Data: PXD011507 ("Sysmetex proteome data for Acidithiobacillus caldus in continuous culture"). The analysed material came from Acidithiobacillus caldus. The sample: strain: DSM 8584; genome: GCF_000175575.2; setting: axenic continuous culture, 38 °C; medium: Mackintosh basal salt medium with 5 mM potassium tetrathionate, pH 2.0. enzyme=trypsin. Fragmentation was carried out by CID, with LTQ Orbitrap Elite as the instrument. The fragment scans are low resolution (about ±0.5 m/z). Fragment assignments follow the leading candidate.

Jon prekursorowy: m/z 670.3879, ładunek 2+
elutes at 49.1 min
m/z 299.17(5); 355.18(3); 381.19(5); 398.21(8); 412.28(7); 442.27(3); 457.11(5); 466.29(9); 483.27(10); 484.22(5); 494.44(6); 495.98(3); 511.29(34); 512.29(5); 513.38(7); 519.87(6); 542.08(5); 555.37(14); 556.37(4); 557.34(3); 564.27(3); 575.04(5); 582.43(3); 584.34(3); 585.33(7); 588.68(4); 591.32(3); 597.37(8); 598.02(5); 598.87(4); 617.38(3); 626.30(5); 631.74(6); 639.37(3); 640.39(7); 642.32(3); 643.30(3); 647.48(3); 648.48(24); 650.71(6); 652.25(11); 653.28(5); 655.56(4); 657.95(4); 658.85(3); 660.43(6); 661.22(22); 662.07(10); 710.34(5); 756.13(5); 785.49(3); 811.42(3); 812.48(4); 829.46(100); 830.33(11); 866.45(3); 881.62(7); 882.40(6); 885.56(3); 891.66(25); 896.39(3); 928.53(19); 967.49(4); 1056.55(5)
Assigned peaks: {"y6": 617.38, "y8": 829.46, "y9": 928.53, "y10": 1056.55, "b4": 412.28, "b5": 511.29, "b9": 881.62, "y4-NH3": 442.27, "y5-NH3": 513.38, "y8-H2O": 811.42, "y8-NH3": 812.48, "b6-NH3": 591.32, "a5": 483.27, "parent-H2O++": 661.22, "y8 iso1": 830.33}
Shortlist:
- LGLQVPDSALAQK: 99%
Modified residues: none | Bond coverage: 5 of 12 | Neutral mass: 1338.761 Da | Order taken from the database: L1-L3, P6-D7, S8-A9, L10-K13